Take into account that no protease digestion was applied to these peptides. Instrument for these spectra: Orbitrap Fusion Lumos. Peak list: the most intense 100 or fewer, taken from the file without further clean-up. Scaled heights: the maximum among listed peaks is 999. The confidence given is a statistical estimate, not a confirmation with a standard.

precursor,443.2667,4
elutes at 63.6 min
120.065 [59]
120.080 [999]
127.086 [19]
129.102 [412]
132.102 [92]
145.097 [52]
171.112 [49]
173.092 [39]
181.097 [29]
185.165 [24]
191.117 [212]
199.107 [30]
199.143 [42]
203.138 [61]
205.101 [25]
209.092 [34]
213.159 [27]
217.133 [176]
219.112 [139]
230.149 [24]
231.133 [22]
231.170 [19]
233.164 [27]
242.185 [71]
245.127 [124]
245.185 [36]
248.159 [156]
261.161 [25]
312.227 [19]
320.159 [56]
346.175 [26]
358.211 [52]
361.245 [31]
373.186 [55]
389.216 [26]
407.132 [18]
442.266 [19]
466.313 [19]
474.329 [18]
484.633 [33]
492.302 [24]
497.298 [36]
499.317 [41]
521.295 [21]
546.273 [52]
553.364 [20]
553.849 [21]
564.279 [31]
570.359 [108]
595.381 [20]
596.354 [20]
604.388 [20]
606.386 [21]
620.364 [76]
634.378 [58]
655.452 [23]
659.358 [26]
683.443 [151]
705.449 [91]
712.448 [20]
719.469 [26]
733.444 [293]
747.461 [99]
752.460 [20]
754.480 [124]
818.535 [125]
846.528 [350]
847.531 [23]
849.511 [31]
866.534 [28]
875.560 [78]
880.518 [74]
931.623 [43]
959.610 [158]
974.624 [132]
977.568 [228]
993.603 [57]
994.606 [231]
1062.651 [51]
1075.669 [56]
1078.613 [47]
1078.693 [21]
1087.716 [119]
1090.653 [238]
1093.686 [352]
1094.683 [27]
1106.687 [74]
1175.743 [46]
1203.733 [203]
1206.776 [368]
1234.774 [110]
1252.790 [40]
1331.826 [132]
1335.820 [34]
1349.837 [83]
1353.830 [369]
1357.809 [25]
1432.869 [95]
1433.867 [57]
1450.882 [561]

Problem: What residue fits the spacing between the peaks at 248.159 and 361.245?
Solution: A residue mass of 113.084, that of leucine or isoleucine (L/I), matches the observed gap of 113.086.

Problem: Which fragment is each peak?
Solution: y1 +T = 120.065, y2 +K = 248.159, y3 +L = 361.245, y4 +L = 474.329, y8 = 994.606, y9 +V = 1093.686, y10 +L = 1206.776, y11 +F = 1353.830, y12 +P = 1450.882, b2 +FA = 219.112, b3 +T = 320.159, b5 +PF = 564.279, y2-H2O = 230.149, y2-NH3 = 231.133, y8-NH3 = 977.568, y9-H2O = 1075.669, y10-NH3^2 = 595.381, y11-H2O = 1335.820, y12-H2O = 1432.869, b5-H2O = 546.273, b6-H2O = 659.358, a2 = 191.117, int. AT-CO = 145.097, int. TP-CO = 171.112, int. AT = 173.092, int. TP-H2O = 181.097, int. LV-CO = 185.165, int. TP = 199.107, int. VV = 199.143, int. LV = 213.159, int. PF-CO = 217.133, int. FL-CO = 233.164, int. LK = 242.185, int. PF = 245.127, int. FL = 261.161, int. LVV = 312.227, int. TPF = 346.175, int. PFL = 358.211, int. VVRH = 492.302, int. VRHQ = 521.295, int. PFLVVR = 712.448, imm F = 120.080, y9 isotope = 1094.683, y12-H2O isotope = 1433.867

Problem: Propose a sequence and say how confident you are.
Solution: FATPFLVVRHQLLKT
ID confidence: 0.99

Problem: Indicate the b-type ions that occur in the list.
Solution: b2, b3 and b5.

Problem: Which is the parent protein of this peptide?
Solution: Cytochrome c oxidase subunit 7C, mitochondrial (COX7C, P15954, Homo sapiens), residues 49 to 63.

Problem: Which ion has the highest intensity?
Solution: The m/z 120.080 peak is imm F, meaning the immonium ion of phenylalanine.

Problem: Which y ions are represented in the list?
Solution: y1, y2, y3, y4, y8, y9, y10, y11 and y12.